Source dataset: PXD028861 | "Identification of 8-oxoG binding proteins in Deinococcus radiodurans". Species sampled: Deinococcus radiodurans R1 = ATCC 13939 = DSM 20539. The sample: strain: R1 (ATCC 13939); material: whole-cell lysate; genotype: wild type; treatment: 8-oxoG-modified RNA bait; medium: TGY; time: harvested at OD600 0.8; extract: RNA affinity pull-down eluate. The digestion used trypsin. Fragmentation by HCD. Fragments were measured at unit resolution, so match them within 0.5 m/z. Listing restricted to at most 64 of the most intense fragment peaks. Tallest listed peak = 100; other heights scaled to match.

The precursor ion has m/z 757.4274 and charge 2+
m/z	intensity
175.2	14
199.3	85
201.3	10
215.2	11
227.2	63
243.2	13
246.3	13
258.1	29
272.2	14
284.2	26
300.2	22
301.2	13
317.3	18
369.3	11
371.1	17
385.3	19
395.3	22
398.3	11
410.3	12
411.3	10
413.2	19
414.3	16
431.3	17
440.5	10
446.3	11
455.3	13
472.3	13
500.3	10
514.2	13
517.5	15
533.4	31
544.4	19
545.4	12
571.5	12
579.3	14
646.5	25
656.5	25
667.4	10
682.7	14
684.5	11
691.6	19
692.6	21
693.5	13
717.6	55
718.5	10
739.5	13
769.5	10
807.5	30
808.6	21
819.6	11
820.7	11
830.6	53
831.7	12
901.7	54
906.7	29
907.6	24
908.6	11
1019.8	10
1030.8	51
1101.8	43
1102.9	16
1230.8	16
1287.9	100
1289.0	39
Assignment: LLGEAEALAISEGLK
Confidence in the match: secure, 99%
Modified residues: none
Molecular formula: C67H116N16O23
Calculated mass: 1512.8399 Da
Precursor mass error: +0.2 ppm
Share of listed intensity explained: 56%
Backbone bonds with an ion: 11 of 14
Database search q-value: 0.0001
Protein match: DNA topoisomerase 1 (topA, Q9RUL0)
Position in protein: 298-312
Organism: Deinococcus radiodurans
Ions assigned:
- y3, 317.3
- y4, 446.3
- y5, 533.4
- y6, 646.5
- y7, 717.6
- y8, 830.6
- y9, 901.7
- y10, 1030.8
- y11, 1101.8
- y12, 1230.8
- y13, 1287.9
- b2, 227.2
- b3, 284.2
- b4, 413.2
- b7, 684.5
- y2-NH3, 243.2
- b4-H2O, 395.3
- a2, 199.3
- a4, 385.3
- y7 13C, 718.5
- y8 13C, 831.7
- y11 13C, 1102.9
- y13 13C, 1289.0